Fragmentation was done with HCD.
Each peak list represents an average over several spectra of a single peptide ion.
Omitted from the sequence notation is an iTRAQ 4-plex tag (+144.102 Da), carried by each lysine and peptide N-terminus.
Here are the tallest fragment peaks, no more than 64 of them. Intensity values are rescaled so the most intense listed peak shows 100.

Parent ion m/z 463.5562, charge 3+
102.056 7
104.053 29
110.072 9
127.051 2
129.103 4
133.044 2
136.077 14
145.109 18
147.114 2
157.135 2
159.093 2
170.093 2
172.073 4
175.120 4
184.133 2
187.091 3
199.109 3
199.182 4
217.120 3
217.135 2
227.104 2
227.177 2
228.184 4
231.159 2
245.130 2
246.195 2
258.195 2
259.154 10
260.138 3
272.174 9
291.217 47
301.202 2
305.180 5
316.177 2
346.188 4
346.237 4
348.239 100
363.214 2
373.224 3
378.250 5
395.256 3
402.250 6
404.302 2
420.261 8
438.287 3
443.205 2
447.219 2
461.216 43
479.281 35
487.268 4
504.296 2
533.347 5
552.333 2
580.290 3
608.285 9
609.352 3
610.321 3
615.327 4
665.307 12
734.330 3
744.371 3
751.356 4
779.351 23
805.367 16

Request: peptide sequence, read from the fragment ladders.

The neutral mass of the precursor (m/z 463.5562, 3+) is 1387.647 Da.

y series, C-terminal end first, starting from the mass of water plus a proton (19.018):
y1 291.217: +272.199 = K(+144.10)
y2 348.239: +57.022 = G
y3 479.281: +131.042 = M
y4 610.321: +131.040 = M
Remaining mass between the last y ion and MH+: 778.33 = residues left unassigned

Take a proton (1.007) as the start and read the b series from the N-terminus:
b1 259.154: +258.147 = N with the terminal +144.10
b2 346.188: +87.034 = S
b3 461.216: +115.028 = D
b4 608.285: +147.069 = F
b5 665.307: +57.022 = G
b6 779.351: +114.044 = N

The spectrum is assigned to NSDFGNMMGK, calculated mass 1387.647 Da.

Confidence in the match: 99%
Assignments: 291.217 y1 +K; 348.239 y2 +G; 479.281 y3 +M; 610.321 y4 +M; 259.154 b1 +N; 346.188 b2 +S; 461.216 b3 +D; 608.285 b4 +F; 665.307 b5 +G; 779.351 b6 +N; 443.205 b3-H2O; 231.159 a1; 580.290 a4; 751.356 a6; 172.073 internal-GN; 104.053 immonium M; 145.109 intact tag